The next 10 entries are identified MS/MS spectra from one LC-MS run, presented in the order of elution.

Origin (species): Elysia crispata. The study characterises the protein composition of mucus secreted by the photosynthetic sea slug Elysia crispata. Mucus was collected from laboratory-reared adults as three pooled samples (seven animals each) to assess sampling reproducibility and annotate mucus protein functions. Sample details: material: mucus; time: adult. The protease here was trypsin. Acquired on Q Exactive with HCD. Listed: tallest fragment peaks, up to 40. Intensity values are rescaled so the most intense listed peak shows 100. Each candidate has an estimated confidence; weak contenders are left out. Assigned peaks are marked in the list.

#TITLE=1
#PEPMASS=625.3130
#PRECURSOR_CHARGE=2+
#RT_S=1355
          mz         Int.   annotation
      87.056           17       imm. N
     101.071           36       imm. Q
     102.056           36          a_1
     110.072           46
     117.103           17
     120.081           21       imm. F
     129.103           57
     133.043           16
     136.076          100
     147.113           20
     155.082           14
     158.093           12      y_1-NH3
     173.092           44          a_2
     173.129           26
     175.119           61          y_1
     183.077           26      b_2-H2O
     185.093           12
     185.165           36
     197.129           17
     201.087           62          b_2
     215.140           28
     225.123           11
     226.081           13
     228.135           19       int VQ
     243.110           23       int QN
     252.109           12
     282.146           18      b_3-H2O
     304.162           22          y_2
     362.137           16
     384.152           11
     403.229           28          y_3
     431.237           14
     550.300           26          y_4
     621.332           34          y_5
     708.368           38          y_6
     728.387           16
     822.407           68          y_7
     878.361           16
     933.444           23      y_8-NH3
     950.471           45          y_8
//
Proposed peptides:
#1 EAVQNSAFVER - 99%
PTMs: none
Calculated mass: 1248.6099 Da
Protein match: Histidine kinase/HSP90-like ATPase domain-containing protein (RRG08_042618, A0AAE0XPY7)

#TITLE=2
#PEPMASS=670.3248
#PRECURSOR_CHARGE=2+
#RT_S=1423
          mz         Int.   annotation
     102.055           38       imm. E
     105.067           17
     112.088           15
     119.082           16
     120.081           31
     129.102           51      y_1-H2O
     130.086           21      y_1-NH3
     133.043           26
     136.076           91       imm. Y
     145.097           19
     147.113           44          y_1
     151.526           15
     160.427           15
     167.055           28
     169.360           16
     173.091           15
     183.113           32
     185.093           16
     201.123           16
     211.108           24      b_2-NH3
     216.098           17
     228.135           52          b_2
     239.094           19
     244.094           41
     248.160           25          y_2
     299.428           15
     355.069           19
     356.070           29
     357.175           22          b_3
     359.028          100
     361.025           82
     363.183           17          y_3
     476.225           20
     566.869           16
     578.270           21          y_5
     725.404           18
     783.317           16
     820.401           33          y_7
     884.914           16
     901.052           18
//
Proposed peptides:
#1 LNEYLESQDTK - 99%
PTMs: none
Calculated mass: 1338.6303 Da
Protein match: CLIC N-terminal domain-containing protein (RRG08_021167, A0AAE0Z783)

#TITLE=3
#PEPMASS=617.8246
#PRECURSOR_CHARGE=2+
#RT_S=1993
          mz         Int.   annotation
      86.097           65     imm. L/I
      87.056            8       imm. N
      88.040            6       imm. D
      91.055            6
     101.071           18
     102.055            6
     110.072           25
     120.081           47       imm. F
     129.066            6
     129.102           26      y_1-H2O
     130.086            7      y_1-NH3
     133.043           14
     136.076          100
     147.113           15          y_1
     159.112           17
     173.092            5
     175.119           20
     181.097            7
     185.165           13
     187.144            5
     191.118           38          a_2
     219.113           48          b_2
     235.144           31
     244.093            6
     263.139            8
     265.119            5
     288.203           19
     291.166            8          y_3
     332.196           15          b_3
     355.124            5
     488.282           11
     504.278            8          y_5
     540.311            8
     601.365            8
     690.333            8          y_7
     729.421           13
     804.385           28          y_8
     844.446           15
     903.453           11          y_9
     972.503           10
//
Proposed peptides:
#1 AFLVNADNVGSK - 99%
PTMs: none
Calculated mass: 1233.6354 Da
Protein match: 60S acidic ribosomal protein P0 (RRG08_012073, A0AAE1EGG0)
Apparently also in the isolation window: VYQDQLAEIR (2+), giving y_1 at 175.119, b_2 at 263.139, y_2 at 288.203, y_4 at 488.282, y_5 at 601.365, y_6 at 729.421, y_7 at 844.446

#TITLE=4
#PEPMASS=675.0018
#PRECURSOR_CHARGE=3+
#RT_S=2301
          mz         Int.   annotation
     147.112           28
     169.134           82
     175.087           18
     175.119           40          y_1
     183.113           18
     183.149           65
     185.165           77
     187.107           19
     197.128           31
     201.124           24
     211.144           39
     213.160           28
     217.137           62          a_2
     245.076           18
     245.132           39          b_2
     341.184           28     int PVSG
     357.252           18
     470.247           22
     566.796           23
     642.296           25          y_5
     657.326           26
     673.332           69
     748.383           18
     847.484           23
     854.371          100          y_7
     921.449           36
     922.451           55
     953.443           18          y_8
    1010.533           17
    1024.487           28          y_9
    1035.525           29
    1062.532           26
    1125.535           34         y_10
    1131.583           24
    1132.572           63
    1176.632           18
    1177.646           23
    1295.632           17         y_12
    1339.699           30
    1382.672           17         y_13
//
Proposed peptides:
#1 LMAEPVSGITAVPDEHNSR - 99%
PTMs: none
Calculated mass: 2021.9840 Da
Protein match: UBC core domain-containing protein (RRG08_028438, A0AAE1AU14)

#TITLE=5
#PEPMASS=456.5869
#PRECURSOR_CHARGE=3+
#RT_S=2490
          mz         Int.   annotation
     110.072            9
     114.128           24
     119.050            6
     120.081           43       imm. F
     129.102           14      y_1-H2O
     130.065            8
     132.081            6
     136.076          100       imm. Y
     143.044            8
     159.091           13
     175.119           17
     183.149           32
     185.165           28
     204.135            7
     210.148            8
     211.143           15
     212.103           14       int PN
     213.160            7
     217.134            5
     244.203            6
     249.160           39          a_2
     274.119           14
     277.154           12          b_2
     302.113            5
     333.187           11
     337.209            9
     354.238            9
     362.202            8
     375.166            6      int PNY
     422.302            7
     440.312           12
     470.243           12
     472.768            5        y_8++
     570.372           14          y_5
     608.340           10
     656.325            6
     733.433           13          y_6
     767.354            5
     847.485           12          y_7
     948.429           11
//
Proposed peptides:
#1 YIFPNYIGRPK - 99%
PTMs: none
Calculated mass: 1366.7398 Da
Protein match: Uncharacterized protein (RRG08_004591, A0AAE1AL30)

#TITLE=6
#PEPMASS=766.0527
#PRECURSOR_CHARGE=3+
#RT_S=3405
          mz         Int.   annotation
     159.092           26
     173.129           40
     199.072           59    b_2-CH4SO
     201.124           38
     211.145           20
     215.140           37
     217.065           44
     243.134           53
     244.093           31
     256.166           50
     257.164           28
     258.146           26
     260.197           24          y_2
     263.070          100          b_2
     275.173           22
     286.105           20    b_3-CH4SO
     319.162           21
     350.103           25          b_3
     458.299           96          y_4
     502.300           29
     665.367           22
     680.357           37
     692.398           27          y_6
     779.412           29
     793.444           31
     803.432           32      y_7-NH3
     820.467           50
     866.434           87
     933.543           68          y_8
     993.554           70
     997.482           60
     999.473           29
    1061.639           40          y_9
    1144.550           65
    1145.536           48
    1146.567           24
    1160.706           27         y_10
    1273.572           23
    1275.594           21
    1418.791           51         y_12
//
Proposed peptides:
#1 M[Oxidation]DSTANEIEEVKIQSFPTLK - 99%
PTMs: oxidation on M1
Calculated mass: 2295.1304 Da
Protein match: Protein disulfide-isomerase (RRG08_033100, A0AAE1BBT3)

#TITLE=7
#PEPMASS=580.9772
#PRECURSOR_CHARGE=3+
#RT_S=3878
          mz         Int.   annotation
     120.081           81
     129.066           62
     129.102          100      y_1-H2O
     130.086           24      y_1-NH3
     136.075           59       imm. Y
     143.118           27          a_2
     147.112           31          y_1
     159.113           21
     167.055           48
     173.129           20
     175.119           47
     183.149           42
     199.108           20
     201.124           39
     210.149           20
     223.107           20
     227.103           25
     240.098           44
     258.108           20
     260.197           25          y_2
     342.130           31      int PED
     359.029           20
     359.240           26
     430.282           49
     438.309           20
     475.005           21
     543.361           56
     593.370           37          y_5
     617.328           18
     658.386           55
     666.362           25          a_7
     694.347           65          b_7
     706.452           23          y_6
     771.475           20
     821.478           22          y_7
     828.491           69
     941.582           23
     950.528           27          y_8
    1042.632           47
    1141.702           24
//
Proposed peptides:
#1 LGHGTDLPEDLYGLIK - 90%
PTMs: none
Calculated mass: 1739.9094 Da
Protein match: Small ribosomal subunit protein uS15 (RRG08_032602, A0AAE0XZN3)

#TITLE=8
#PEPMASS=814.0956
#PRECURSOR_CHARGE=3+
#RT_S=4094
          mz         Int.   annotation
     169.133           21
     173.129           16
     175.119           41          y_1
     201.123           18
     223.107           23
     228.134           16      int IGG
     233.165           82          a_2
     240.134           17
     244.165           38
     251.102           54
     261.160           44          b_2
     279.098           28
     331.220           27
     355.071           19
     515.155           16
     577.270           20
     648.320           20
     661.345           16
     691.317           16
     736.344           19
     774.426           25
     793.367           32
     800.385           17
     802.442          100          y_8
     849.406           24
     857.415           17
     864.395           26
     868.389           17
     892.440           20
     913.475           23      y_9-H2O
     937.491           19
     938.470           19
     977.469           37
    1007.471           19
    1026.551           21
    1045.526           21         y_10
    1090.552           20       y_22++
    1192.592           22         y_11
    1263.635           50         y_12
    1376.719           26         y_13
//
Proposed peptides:
#1 LFIGGIGPDGHIAFNEPGSSLVSR - 90%
PTMs: none
Calculated mass: 2439.2547 Da
Protein match: Glucosamine-6-phosphate isomerase (RRG08_039607, A0AAE1DZS0)

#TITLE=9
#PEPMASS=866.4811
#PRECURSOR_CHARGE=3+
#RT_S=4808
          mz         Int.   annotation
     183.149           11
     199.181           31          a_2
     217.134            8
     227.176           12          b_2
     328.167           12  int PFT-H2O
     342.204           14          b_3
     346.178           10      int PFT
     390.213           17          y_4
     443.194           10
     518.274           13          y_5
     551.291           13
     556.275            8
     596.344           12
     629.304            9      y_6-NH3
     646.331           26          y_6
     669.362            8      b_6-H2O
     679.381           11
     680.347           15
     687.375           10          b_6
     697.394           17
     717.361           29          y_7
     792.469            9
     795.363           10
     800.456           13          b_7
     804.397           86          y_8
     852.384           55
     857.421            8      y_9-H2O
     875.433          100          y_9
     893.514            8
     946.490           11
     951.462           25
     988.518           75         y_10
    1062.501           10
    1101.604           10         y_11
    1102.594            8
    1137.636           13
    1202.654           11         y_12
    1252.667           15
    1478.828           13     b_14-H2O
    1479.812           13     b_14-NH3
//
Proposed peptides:
#1 IIDPFTIKPIDAATIIASAQQTGGR - 99%
PTMs: none
Calculated mass: 2596.4225 Da
Protein match: Transketolase (RRG08_035680, A0AAE1CVI5)

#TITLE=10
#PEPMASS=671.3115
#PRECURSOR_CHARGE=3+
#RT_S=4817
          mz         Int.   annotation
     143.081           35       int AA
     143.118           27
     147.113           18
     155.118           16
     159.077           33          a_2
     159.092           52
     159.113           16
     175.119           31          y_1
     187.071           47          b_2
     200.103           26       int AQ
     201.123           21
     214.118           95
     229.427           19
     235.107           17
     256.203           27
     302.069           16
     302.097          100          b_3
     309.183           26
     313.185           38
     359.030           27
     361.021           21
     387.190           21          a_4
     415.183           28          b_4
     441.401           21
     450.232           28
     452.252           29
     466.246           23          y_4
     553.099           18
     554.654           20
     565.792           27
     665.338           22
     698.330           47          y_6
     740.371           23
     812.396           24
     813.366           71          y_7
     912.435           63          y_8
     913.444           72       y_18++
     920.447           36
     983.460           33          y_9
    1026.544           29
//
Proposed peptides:
#1 DADIVGMGAAQAVDTMFGSR - 90%
PTMs: none
Calculated mass: 2010.9139 Da
Protein match: Myosin heavy chain (RRG08_049307, A0AAE1E8I6)